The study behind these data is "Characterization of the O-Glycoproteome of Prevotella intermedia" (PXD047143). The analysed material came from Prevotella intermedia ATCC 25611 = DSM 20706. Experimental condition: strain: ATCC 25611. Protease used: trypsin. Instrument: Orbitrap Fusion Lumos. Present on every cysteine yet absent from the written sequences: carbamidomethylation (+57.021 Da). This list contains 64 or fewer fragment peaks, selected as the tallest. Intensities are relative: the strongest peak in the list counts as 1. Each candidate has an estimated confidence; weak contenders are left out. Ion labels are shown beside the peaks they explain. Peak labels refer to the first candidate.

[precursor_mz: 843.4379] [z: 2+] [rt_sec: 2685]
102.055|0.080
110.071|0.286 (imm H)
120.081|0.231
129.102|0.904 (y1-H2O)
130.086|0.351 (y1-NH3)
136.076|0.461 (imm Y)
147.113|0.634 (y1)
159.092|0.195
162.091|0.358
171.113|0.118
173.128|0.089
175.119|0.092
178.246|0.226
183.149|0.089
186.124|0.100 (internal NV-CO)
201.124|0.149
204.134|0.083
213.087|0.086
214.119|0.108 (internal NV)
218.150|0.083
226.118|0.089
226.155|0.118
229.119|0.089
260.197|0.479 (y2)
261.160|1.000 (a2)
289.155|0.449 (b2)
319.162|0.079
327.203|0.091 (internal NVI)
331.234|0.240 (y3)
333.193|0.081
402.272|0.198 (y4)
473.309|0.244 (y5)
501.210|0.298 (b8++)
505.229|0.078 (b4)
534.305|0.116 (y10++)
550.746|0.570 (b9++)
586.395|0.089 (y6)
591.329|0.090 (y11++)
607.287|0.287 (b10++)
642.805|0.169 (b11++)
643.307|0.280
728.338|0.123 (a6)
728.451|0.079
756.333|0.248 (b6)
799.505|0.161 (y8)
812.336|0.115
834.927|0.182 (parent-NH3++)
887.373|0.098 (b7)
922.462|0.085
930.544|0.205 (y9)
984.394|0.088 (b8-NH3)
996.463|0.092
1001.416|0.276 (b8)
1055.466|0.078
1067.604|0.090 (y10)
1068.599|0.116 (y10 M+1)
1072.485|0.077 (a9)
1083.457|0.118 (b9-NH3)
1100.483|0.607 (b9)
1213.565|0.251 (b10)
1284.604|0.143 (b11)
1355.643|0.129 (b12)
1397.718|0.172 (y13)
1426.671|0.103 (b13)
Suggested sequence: [Delta:H(2)C(2)]-VYTDNHMNVIAAALK
Confidence: 45%
Close rivals: none close
Measured neutral mass: 1684.861 Da